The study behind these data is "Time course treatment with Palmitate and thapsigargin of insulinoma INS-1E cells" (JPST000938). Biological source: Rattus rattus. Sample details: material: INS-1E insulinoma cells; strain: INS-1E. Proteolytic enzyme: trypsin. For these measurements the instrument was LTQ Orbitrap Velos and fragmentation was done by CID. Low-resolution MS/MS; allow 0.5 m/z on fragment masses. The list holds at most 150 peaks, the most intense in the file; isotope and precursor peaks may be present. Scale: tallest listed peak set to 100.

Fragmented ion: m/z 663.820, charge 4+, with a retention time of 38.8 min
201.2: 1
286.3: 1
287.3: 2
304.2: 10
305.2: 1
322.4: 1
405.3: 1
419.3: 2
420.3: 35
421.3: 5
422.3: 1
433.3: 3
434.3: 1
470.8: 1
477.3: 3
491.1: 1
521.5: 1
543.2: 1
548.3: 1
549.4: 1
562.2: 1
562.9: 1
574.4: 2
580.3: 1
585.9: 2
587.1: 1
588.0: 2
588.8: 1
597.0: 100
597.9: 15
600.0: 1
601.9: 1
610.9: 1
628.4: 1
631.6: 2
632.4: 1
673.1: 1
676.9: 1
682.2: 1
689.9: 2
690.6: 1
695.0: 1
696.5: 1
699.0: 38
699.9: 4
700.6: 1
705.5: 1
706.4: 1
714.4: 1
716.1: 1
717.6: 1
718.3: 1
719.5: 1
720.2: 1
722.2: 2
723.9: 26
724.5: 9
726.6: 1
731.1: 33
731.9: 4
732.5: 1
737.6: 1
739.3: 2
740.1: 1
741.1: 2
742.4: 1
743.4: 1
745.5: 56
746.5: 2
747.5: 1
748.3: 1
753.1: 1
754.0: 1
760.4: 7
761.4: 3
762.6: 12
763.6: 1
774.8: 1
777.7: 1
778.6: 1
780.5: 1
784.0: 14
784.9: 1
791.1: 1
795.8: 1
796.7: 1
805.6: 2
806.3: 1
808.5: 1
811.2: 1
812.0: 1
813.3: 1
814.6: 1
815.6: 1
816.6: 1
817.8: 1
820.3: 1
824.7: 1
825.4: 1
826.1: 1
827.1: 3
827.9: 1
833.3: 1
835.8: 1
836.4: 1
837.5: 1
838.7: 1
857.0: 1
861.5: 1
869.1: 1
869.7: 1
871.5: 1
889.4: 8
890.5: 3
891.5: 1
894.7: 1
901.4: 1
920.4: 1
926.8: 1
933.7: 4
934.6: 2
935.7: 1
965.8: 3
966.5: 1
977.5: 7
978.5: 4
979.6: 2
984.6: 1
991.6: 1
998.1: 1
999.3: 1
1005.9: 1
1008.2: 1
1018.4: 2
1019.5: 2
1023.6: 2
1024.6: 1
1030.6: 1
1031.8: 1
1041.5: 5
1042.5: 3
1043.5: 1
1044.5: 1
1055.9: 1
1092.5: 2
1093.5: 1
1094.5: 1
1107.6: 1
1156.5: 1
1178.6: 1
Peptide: [iTRAQ8plex]-DGPPLRGSNM[Oxidation]DFREPTEEER
Confidence: 0.99
Other contenders: none
Calculated monoisotopic mass: 2651.2552 Da; Explained intensity: 53%; Cleavages seen: 7 of 19; Source protein: Eukaryotic translation initiation factor 4H (Eif4h, Q5XI72); Precursor neutral mass: 2651.251 Da; Order taken from the database: P3-D11, F12-R13, P15-E17, E19-R20
Fragment annotation: 304.2 = y2 | 433.3 = y3 | 760.4 = y6 | 889.4 = y7 | 597.0 = y9(2+) | 745.5 = y19(3+) | 420.3 = b1 | 477.3 = b2 | 731.1 = b11(2+) | 784.0 = b18(3+) | 421.3 = b1 M+1 | 434.3 = y3 M+1 | 761.4 = y6 M+1 | 890.5 = y7 M+1